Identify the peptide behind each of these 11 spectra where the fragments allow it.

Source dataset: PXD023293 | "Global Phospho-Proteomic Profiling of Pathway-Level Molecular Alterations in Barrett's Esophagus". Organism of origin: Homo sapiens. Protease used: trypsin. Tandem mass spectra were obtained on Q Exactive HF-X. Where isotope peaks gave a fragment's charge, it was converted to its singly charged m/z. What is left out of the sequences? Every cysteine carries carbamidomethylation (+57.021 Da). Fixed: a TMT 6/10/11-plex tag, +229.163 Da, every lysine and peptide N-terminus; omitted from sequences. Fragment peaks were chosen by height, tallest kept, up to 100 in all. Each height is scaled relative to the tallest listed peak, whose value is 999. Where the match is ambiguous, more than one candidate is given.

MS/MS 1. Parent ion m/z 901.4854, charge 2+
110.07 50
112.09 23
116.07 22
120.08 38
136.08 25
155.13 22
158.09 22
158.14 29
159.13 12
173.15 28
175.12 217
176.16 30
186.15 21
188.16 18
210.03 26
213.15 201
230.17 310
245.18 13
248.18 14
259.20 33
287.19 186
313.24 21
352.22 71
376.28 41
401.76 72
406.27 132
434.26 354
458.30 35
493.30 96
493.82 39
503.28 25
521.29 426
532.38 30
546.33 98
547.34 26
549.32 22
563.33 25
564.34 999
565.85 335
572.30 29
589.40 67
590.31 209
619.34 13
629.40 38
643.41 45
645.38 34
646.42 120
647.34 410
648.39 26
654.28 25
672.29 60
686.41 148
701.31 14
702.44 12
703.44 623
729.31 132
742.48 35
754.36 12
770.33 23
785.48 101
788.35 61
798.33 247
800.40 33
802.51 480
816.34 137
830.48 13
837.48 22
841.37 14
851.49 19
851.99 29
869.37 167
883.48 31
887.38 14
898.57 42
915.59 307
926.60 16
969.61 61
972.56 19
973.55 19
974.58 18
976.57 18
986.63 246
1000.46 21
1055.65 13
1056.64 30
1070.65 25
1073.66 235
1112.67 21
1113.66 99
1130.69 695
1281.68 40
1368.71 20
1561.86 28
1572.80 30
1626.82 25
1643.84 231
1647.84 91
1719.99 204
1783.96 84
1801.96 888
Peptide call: none found

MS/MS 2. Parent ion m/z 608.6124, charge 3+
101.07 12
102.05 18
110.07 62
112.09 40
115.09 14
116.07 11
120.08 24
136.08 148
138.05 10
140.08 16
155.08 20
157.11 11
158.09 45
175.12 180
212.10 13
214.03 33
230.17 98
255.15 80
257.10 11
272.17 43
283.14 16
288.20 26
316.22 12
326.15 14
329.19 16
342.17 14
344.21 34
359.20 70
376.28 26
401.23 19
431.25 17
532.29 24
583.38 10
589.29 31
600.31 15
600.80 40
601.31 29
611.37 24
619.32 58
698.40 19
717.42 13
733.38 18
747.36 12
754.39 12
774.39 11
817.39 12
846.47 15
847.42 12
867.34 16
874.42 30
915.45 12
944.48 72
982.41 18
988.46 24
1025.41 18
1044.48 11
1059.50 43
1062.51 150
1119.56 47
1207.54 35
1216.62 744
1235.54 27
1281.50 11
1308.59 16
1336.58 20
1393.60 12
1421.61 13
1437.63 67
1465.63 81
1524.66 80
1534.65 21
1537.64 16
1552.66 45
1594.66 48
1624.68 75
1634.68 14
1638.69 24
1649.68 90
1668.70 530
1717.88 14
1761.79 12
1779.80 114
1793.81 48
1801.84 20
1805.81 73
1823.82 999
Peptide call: no peptide assigned

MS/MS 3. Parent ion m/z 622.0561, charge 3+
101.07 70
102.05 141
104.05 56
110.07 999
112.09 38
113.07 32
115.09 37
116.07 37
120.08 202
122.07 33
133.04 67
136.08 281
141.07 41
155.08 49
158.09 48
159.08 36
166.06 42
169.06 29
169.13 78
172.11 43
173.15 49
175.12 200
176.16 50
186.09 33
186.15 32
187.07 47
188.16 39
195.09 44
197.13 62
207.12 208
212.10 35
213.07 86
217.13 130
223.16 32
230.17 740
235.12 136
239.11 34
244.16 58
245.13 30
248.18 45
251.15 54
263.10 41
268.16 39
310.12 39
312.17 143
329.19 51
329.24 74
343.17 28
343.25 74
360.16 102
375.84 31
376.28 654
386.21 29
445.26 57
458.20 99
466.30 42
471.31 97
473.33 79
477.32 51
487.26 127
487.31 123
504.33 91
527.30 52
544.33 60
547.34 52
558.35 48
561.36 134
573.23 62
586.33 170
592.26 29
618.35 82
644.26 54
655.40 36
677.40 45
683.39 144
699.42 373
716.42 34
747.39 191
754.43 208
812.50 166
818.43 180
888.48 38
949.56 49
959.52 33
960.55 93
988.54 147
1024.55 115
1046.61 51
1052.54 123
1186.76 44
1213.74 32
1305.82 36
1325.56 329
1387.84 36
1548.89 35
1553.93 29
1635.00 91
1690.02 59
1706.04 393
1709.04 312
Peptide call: unidentified

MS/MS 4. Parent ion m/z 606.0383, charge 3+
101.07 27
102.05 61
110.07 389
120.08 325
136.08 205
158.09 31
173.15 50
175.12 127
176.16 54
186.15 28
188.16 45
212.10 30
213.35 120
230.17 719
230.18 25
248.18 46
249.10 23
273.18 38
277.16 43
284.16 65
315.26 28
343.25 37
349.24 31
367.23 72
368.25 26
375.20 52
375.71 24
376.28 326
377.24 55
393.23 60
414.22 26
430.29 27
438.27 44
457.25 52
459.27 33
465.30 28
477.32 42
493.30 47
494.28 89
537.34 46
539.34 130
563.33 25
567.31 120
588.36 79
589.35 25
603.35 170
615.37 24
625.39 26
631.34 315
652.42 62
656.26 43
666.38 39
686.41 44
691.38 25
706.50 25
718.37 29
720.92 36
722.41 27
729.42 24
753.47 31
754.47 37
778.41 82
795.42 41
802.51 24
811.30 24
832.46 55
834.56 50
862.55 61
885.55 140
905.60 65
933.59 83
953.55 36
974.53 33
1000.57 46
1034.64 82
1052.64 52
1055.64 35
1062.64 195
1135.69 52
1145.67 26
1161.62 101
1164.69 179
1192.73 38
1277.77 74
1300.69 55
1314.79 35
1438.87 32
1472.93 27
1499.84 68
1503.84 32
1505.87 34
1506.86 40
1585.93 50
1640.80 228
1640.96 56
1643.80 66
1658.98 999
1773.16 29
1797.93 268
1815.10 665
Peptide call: no peptide assigned

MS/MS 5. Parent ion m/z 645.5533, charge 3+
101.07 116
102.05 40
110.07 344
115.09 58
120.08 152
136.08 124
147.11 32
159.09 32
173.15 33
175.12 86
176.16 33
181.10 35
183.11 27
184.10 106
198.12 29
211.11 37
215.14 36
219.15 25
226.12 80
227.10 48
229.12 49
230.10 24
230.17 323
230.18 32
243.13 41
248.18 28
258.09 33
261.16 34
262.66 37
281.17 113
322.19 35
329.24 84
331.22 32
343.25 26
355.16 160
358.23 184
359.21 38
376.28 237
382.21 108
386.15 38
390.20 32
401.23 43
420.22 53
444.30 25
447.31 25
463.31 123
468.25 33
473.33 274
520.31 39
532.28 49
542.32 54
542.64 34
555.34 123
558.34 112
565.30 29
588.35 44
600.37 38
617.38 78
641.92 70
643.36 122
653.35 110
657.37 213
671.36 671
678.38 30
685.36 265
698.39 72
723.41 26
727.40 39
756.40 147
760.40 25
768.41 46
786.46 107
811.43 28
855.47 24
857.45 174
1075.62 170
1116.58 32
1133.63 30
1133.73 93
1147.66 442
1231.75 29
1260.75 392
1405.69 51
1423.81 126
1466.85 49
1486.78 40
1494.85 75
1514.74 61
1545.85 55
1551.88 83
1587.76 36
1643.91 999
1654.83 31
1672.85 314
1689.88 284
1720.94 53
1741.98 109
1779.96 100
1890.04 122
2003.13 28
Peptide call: unknown

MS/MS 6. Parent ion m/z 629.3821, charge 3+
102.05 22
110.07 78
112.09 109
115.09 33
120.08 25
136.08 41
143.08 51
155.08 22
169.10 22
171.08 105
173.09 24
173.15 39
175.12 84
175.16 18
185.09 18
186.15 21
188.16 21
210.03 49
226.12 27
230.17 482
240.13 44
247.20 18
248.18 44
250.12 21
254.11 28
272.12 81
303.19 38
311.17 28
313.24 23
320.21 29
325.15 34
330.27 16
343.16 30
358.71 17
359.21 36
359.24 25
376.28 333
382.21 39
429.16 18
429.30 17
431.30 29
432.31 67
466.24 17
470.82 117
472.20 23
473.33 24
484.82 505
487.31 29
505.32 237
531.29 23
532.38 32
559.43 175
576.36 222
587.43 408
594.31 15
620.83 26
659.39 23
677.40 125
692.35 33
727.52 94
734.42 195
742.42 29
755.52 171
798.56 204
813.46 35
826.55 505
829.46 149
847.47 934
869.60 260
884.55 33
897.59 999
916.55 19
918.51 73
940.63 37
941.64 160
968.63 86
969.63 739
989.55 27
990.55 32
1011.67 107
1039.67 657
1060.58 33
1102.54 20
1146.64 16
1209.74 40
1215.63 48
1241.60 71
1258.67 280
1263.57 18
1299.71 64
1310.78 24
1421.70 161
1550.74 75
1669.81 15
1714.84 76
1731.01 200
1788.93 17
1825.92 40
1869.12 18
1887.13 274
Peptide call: no reliable match

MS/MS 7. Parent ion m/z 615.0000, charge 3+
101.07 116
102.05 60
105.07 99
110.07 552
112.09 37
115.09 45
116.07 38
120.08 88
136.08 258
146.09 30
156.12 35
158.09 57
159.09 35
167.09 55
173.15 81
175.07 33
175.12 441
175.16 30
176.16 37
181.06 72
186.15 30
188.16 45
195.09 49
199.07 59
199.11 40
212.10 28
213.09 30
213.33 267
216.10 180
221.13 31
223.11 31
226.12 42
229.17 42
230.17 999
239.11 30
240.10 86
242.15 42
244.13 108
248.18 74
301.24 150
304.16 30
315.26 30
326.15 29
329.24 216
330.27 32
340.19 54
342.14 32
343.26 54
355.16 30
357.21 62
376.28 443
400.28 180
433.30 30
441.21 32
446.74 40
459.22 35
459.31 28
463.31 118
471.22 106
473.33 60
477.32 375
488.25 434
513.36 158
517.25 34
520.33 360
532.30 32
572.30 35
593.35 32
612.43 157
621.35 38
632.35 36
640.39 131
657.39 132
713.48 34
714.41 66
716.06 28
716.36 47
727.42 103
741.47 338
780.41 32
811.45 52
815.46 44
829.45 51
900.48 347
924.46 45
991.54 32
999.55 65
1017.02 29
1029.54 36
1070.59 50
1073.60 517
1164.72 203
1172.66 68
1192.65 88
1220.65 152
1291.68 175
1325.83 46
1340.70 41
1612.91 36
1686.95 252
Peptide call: unidentified

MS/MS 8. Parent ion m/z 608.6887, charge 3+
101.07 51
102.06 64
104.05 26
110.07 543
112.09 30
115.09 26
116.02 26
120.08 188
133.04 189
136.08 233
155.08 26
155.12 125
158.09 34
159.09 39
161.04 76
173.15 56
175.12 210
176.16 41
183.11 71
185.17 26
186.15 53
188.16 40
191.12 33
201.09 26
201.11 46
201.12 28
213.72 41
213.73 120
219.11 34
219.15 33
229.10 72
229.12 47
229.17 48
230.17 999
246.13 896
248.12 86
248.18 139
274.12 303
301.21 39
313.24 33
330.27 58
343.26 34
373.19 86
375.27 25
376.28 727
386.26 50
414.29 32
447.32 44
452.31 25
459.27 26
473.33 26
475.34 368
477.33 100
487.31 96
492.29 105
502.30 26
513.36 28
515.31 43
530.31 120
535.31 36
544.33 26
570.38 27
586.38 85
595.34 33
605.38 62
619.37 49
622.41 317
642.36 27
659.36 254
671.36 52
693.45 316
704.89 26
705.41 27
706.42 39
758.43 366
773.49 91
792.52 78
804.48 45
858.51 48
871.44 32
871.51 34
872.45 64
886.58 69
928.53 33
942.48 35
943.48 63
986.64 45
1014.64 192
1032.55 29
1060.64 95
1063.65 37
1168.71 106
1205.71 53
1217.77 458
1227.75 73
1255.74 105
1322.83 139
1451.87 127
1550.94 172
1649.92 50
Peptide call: unknown

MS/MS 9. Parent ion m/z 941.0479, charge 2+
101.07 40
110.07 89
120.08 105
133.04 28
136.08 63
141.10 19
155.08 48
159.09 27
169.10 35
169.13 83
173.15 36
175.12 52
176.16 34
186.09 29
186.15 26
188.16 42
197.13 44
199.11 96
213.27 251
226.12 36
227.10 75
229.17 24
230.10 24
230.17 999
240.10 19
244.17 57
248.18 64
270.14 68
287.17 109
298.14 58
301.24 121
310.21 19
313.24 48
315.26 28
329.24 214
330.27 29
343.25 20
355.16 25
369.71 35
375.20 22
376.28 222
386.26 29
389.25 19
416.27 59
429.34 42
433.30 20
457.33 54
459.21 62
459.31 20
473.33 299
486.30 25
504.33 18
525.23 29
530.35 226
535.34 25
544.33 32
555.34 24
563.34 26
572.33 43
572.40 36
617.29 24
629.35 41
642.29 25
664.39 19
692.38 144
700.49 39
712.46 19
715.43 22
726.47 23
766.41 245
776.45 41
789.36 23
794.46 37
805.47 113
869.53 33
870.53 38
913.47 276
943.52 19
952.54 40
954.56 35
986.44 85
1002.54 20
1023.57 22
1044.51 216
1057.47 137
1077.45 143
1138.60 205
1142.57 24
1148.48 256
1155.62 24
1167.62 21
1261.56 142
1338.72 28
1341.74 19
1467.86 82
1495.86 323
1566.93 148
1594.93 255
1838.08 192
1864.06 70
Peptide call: no confident match

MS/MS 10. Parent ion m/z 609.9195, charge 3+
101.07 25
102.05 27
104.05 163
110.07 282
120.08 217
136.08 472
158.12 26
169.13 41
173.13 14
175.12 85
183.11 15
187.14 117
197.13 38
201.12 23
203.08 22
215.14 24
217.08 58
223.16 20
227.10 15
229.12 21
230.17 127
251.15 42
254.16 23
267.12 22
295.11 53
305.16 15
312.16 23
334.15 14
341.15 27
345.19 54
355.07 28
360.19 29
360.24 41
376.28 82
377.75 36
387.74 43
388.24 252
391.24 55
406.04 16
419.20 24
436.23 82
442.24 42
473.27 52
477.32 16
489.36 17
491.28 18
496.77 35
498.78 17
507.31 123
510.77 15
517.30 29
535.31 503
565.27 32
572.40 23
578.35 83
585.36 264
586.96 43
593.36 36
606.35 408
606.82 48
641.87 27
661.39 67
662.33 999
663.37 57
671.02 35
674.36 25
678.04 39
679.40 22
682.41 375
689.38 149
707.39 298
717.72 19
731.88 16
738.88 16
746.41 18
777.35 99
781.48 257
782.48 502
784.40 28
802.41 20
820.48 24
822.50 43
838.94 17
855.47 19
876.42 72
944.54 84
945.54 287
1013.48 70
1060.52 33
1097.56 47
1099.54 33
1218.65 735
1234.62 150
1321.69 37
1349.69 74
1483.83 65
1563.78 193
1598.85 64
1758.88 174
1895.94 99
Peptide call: unidentified

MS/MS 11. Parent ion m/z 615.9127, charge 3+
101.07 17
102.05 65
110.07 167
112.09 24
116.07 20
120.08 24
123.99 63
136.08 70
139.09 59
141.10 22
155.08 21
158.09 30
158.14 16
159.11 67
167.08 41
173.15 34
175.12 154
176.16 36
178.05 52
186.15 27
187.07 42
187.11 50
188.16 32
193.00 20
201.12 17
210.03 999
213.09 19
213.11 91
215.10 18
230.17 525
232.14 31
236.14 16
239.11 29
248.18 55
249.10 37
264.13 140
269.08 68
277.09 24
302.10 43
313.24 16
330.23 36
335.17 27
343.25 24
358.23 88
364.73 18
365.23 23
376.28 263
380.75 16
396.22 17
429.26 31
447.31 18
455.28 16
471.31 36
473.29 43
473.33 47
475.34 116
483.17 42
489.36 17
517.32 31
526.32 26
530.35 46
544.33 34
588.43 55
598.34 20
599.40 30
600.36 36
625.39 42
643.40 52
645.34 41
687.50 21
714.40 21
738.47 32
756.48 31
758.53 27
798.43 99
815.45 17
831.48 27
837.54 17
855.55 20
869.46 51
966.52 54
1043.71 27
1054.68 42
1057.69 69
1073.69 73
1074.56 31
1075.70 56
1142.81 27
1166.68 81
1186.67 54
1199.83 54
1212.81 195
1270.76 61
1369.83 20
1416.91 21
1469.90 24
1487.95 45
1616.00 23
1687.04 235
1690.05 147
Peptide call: unknown